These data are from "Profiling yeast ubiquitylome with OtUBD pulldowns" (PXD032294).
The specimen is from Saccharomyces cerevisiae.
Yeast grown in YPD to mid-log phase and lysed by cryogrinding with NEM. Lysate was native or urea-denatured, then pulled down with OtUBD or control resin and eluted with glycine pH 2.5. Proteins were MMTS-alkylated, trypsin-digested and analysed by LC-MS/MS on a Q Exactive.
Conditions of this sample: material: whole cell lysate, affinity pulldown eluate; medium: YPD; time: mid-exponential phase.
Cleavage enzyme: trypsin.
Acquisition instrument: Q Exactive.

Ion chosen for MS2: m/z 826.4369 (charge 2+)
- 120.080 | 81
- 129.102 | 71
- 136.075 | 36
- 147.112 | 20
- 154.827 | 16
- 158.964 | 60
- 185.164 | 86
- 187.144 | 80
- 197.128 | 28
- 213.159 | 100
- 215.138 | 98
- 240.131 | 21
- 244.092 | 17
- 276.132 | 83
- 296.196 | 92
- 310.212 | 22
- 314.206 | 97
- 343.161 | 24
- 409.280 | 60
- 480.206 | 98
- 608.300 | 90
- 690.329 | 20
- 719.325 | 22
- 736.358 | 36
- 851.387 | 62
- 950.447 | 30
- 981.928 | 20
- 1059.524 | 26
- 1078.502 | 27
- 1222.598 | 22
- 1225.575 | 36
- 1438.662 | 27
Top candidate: VLTLFQVDQKPSNY - very strong, 99%
Chemical formula: C76H118N18O23 | Mass error: -1.5 ppm | Cleavages seen: 9 of 13 | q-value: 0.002 | Organism: Saccharomyces cerevisiae | Neutral mass: 1650.859 Da
Explained peaks: y4 at 480.206; y5 at 608.300; y6 at 736.358; y7 at 851.387; y8 at 950.447; y9 at 1078.502; y10 at 1225.575; b2 at 213.159; b3 at 314.206; y6-NH3 at 719.325; b3-H2O at 296.196; b4-H2O at 409.280; a2 at 185.164; LT-CO internal at 187.144; LT-H2O internal at 197.128; LT internal at 215.138; DQ internal at 244.092; FQ internal at 276.132; QVD internal at 343.161; imm F at 120.080; imm Y at 136.075